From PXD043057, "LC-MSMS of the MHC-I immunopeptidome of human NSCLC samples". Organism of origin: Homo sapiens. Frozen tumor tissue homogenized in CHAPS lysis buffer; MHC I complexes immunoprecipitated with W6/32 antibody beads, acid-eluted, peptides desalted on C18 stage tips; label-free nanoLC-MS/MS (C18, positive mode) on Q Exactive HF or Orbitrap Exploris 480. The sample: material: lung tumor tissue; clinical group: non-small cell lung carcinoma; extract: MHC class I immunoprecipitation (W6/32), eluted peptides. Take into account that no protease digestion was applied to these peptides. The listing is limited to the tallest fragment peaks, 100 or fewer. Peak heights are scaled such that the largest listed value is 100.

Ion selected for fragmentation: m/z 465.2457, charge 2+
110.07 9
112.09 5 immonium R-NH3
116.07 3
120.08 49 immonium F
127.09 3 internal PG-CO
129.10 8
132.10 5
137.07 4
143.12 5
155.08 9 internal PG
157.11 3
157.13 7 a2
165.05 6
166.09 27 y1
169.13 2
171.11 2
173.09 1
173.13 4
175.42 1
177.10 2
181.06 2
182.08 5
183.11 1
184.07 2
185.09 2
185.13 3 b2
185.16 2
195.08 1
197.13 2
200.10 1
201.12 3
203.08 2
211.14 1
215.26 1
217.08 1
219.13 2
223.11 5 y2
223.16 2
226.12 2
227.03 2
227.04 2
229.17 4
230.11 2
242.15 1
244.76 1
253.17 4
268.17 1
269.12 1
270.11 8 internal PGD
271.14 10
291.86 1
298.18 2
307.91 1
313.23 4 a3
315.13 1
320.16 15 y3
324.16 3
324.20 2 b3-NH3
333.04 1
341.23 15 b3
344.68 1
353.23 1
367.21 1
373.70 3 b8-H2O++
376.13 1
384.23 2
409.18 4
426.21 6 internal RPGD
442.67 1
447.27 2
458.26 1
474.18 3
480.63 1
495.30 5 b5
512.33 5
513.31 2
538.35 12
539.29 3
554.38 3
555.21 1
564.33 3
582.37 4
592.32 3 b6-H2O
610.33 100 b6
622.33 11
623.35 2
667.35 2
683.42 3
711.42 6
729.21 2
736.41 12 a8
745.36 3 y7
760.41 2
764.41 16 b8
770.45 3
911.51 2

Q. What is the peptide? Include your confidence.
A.
1. ALRPGDPGF (secure, 99%)